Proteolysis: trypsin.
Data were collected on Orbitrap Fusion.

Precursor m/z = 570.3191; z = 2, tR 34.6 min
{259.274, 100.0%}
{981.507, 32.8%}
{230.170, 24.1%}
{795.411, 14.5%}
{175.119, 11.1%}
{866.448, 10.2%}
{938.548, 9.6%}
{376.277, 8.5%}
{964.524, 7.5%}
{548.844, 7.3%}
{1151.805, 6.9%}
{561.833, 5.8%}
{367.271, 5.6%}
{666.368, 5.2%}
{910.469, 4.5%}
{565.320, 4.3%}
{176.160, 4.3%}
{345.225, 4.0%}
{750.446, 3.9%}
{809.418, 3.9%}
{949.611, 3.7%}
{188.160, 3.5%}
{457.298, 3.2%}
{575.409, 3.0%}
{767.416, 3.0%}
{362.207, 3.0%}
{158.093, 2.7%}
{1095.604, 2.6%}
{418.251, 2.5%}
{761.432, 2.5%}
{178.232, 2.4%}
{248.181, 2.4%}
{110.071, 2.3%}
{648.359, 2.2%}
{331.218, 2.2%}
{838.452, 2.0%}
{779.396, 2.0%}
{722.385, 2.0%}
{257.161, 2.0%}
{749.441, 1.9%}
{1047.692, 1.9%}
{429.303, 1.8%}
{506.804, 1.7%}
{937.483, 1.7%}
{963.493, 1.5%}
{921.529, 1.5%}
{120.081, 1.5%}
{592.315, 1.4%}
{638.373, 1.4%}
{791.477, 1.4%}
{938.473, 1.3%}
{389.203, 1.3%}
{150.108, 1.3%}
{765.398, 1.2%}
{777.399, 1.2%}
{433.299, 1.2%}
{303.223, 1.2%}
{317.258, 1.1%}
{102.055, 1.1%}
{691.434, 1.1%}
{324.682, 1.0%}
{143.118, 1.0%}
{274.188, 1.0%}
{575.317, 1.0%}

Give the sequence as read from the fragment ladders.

Precursor m/z 570.3191 at 2+ works out to 1138.624 Da neutral mass.

For the y series, read from the C-terminus and start from water plus a proton (19.018):
y1 175.119: +156.101 = R
y2 274.188: +99.069 = V
y3 345.225: +71.037 = A
y5 575.317: +230.092 = maybe E + T, or M + V; order not shown
y6 722.385: +147.068 = F
y7 809.418: +87.033 = S
From the last y ion to the whole peptide (MH+): 330.21 = T with the terminal +229.16

With a proton (1.007) as the starting point, the b ladder from the N-terminus reads:
b1 331.218: +330.211 = T with the terminal +229.16
b2 418.251: +87.033 = S
b3 565.320: +147.069 = F
b4 666.368: +101.048 = T
b5 795.411: +129.043 = E
b6 866.448: +71.037 = A
From the final b ion to the full peptide (MH+, water subtracted): 255.17 = maybe R + V; order not shown

The spectrum matches (tmt)-TSFTEAVR, whose calculated mass is 1138.619 Da.

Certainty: 0.99
Ion assignments: immonium E (102.06), immonium F (120.08), y1-NH3 (158.09), y1 (175.12), tag ion (230.17), y2-NH3 (257.16), y2 (274.19), a1 (303.22), b1 (331.22), y3 (345.23), b2 (418.25), b3 (565.32), y5 (575.32), a4 (638.37), b4-H2O (648.36), b4 (666.37), y6 (722.39), a5 (767.42), b5-H2O (777.40), b5 (795.41), y7 (809.42), a6 (838.45), b6 (866.45)